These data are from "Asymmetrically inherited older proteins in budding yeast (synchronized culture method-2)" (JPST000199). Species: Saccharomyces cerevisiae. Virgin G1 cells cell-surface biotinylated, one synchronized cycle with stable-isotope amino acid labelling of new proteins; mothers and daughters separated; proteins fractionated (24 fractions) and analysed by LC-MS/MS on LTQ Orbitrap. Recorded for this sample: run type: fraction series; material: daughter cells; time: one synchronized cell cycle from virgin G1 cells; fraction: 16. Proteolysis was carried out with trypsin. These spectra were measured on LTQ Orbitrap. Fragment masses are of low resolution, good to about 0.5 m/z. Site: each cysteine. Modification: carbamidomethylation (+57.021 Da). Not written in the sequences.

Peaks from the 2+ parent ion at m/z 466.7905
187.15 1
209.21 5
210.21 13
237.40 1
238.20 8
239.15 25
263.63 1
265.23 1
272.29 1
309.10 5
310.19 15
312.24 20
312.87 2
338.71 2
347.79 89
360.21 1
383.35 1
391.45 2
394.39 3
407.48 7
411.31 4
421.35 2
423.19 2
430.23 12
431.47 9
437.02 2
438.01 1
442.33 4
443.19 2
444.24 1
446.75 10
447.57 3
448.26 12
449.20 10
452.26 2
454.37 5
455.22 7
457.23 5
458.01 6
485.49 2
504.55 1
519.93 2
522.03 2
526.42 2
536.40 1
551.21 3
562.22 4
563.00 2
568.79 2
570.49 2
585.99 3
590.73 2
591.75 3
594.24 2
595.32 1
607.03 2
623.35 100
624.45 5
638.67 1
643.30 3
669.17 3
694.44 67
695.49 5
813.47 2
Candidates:
1. FR[Label:13C(6)]VLTER[Label:13C(6)] (confidence 70%)
Annotation: y2 or b2 310.19 | y5^2 or b5^2 312.24 | y3 411.31 | y5 623.35 | y5 M+1 624.45